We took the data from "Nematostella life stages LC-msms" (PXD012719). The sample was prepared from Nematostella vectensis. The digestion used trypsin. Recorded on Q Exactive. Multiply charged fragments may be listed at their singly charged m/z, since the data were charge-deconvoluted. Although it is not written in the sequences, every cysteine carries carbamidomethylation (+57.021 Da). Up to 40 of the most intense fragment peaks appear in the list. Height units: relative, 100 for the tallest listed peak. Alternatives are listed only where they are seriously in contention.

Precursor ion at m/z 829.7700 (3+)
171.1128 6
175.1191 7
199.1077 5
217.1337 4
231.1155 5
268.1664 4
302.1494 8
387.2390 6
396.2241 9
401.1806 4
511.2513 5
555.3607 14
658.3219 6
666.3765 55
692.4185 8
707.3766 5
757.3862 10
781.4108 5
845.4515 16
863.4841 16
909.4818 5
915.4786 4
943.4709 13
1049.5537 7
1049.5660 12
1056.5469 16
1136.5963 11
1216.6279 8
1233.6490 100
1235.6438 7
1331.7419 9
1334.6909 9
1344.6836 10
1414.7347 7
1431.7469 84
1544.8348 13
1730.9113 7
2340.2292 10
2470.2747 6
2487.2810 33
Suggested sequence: FPGIQDVWLPTPSWGNHGPILR (0.99)
Calculated monoisotopic mass: 2486.2859 Da
Mass error: +0.9 ppm
Share of listed intensity explained: 76%
Bond coverage: 14 of 21
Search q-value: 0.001
From protein: Aspartate aminotransferase (NEMVEDRAFT_v1g86861, A7RMR5)
Organism: Nematostella vectensis
Measured neutral mass: 2486.288 Da
Peak identities: 171.1128 (internal GI); 175.1191 (y1); 199.1077 (internal PT); 217.1337 (a2); 268.1664 (internal PGI); 302.1494 (b3); 396.2241 (internal PGIQ); 401.1806 (internal DVW); 511.2513 (internal PGIQD); 555.3607 (y5); 658.3219 (b6); 692.4185 (y6); 707.3766 (y13-H2O++); 757.3862 (b7); 863.4841 (y8); 943.4709 (b8); 1049.5660 (y9); 1056.5469 (b9); 1136.5963 (y10); 1216.6279 (y11-NH3); 1233.6490 (y11); 1334.6909 (y12); 1414.7347 (y13-NH3); 1431.7469 (y13); 1544.8348 (y14); 1730.9113 (y15); 2340.2292 (y21); 2487.2810 (p)